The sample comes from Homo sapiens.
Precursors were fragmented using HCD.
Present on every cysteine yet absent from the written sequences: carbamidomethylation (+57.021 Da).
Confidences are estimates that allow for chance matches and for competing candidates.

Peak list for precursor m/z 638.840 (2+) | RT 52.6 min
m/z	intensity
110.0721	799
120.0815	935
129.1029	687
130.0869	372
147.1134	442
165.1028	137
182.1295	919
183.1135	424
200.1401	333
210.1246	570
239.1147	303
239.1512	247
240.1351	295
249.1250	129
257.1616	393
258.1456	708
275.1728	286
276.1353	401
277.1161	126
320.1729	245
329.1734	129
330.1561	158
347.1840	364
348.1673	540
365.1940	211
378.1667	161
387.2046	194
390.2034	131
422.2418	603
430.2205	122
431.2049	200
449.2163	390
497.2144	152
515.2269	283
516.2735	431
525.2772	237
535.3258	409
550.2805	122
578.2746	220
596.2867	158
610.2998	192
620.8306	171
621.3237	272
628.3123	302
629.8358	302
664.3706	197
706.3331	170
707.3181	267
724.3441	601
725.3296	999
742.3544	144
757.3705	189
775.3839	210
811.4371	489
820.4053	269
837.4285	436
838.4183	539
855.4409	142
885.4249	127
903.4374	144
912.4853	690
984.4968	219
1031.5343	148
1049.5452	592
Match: QVHTFEIFQK
Conf.: secure, 99%
Modifications: none | From protein: Transmembrane and coiled-coil domain-containing protein 3 (TMCO3, Q6UWJ1) | Taxon: Homo sapiens | Neutral mass: 1275.665 Da | Order not fixed by the main ion series: Q1-V2
Assigned peaks: 725.3296 (b_6-17); 120.0815 (immonium F); 110.0721 (immonium H); 258.1456 (y_2-17); 912.4853 (y_7); 129.1029 (y_1-18); 422.2418 (y_3); 724.3441 (b_6-18); 1049.5452 (y_8); 210.1246 (b_2-18); 348.1673 (b_3-17); 838.4183 (b_7-17); 811.4371 (y_6); 147.1134 (y_1); 837.4285 (b_7-18); 516.2735 (y_8-18^2); 535.3258 (y_4); 276.1353 (internal FQ); 257.1616 (y_2-18); 449.2163 (b_4-17); 130.0869 (y_1-17); 347.1840 (b_3-18); 200.1401 (a_2); 239.1147 (internal HT); 629.8358 (p-18^2); 275.1728 (y_2); 515.2269 (internal HTFE); 525.2772 (y_8^2); 984.4968 (b_8-18); 365.1940 (b_3); 664.3706 (y_5); 378.1667 (internal TFE); 596.2867 (b_5-17); 1031.5343 (y_8-18); 742.3544 (b_6); 855.4409 (b_7); 390.2034 (internal FEI); 249.1250 (internal TF)